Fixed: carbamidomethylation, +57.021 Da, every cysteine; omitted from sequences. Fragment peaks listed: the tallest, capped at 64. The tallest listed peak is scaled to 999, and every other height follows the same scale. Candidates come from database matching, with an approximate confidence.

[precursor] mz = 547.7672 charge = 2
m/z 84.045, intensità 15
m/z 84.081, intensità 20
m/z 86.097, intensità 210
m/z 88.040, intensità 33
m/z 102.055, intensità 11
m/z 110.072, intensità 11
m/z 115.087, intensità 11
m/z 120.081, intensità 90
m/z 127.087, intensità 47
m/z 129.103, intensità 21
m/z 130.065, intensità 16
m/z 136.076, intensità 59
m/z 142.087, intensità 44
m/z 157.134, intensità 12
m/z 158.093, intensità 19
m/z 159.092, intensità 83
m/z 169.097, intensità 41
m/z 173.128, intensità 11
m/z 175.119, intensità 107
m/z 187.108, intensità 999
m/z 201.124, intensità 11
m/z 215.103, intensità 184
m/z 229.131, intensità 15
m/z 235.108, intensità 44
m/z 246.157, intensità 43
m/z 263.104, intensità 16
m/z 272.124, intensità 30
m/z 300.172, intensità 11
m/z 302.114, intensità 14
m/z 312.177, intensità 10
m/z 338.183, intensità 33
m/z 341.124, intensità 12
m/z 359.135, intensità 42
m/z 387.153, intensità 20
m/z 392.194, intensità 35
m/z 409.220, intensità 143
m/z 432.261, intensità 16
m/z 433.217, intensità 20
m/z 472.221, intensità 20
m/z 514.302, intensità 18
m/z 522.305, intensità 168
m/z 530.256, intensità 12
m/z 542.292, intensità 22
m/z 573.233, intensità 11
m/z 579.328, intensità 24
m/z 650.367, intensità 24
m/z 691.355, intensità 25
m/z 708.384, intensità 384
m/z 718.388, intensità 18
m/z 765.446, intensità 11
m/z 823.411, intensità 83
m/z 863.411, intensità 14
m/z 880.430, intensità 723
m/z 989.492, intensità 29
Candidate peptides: {"DVGDWLYAR": 0.99}
Precursor error: +0.5 ppm
Share of listed intensity explained: 85%
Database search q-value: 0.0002
Observed mass: 1093.520 Da
Residues the ladder does not order: D1-V2
Marked peaks:
imm L/I 86.097
a1+ 88.040
imm Y 136.076
y1-NH3+ 158.093
imm W 159.092
y1+ 175.119
a2+ 187.108
b2+ 215.103
y2-NH3+ 229.131
YA internal 235.108
y2+ 246.157
b3+ 272.124
WL internal 300.172
DW internal 302.114
GDW internal 359.135
b4+ 387.153
y3-NH3+ 392.194
y3+ 409.220
GDWL internal 472.221
y4+ 522.305
b5+ 573.233
y5-NH3+ 691.355
y5+ 708.384
y6+ 823.411
y7-NH3+ 863.411
y7+ 880.430

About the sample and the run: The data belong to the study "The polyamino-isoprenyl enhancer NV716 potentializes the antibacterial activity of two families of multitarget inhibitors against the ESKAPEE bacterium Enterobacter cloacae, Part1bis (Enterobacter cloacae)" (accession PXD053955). Origin (species): Enterobacter cloacae. Recorded for this sample: strain: ATCC 23355; material: cell lysate; extract: streptavidin enrichment of click-labelled proteins. Digestion enzyme: trypsin. Data were collected on Q Exactive Plus. Where isotope peaks gave a fragment's charge, it was converted to its singly charged m/z.